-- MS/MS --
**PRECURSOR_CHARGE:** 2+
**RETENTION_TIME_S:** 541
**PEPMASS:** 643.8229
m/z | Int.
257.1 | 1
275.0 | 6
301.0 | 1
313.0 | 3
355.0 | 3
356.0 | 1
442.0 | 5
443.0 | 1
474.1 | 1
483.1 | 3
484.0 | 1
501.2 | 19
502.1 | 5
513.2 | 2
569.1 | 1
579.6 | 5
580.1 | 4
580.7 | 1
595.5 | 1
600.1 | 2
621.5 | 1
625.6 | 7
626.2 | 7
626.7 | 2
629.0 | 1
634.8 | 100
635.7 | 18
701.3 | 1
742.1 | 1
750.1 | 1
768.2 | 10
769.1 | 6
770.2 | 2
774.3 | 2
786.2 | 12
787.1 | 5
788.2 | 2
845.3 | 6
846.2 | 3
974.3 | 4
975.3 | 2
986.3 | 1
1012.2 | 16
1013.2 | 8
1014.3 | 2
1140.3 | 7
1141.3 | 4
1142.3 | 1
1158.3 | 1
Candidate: KEYM(ox)DSLEKK (low, 55%)
Peak assignments: 275.0: y2 | 442.0: b7++ | 579.6: y9++ | 634.8: parent-H2O++ | 1012.2: b8 | 1013.2: b8 isotope

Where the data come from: Sample: Homo sapiens. The study asks which serum proteins travel with IgA1 in circulating immune complexes in IgA nephropathy. Serum IgA1 from patients and healthy controls was purified and separated by size exclusion chromatography into three molecular forms: immune complexes, polymeric IgA1 and monomeric IgA1. Each form was proteolytically digested and its proteome profiled by LC-MS. Cleaved with trypsin. The peptides were measured on LTQ Orbitrap Velos. Fragment masses are of low resolution, good to about 0.5 m/z.